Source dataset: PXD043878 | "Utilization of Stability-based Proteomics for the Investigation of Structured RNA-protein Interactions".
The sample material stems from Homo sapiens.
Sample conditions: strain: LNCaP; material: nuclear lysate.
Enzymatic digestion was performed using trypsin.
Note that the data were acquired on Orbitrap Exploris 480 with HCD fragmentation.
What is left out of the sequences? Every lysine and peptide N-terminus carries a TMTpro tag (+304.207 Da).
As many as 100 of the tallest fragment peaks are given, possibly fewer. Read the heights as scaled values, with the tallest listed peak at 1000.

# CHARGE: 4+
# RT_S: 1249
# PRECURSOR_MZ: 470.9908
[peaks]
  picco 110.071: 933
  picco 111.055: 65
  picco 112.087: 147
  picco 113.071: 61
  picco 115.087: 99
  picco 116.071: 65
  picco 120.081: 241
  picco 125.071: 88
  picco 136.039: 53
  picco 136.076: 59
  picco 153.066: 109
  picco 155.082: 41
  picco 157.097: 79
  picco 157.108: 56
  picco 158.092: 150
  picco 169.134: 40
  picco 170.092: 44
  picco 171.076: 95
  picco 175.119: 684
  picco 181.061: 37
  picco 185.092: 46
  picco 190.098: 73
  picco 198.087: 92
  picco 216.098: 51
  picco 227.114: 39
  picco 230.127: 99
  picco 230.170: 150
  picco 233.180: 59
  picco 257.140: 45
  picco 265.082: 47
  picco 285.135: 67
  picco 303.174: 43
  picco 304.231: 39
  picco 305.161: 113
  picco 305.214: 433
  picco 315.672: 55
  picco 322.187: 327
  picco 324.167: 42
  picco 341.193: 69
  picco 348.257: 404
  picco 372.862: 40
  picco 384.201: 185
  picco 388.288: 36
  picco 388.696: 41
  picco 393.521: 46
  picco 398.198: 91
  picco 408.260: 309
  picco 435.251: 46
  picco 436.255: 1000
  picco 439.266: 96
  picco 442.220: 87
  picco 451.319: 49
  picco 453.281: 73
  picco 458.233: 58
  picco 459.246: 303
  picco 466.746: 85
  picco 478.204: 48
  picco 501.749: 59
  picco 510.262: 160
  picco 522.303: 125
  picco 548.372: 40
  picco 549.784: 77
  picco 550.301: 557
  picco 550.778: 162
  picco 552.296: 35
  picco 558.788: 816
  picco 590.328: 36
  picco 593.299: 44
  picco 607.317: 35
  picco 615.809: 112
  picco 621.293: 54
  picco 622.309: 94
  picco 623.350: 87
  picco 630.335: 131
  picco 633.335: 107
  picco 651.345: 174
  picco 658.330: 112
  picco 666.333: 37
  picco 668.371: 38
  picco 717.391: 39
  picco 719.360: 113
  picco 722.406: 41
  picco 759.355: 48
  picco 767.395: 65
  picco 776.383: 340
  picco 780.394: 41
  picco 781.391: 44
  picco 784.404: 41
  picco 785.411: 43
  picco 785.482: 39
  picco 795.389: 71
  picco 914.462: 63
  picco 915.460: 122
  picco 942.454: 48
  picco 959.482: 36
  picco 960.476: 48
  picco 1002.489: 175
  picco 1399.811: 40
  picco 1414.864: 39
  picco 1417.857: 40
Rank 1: MNTNPSRGPYHFR
ID confidence: 0.99
Also possible: none in contention
PTMs: only the fixed ones
Formula: C76[13C]7H126N24[15N]2O22S
Error: -5.1 ppm
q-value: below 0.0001
Organism: Homo sapiens
Stretches of unproven order: none
Fragment ions: 175.119 (y1); 322.187 (y2); 459.246 (y3); 230.127 (y3 2+); 622.309 (y4); 719.360 (y5); 776.383 (y6); 388.696 (y6 2+); 466.746 (y7 2+); 510.262 (y8 2+); 558.788 (y9 2+); 372.862 (y9 3+); 615.809 (y10 2+); 666.333 (y11 2+); 436.255 (b1); 550.301 (b2); 651.345 (b3); 780.394 (b11 2+); 157.108 (y1-H2O); 158.092 (y1-NH3); 305.161 (y2-NH3); 442.220 (y3-NH3); 759.355 (y6-NH3); 915.460 (y7-NH3); 458.233 (y7-NH3 2+); 1002.489 (y8-NH3); 501.749 (y8-NH3 2+); 549.784 (y9-H2O 2+); 633.335 (b3-H2O); 408.260 (a1); 522.303 (a2); 623.350 (a3); 155.082 (GP internal); 157.097 (PS-CO internal); 185.092 (PS internal); 198.087 (NT-H2O internal); 216.098 (NT internal); 257.140 (HF-CO internal); 285.135 (HF internal); 341.193 (PSR internal); 658.330 (PSRGPY internal); 110.071 (imm(H)); 112.087 (imm(R-NH3)); 120.081 (imm(F)); 136.076 (imm(Y)); 305.214 (tag ion)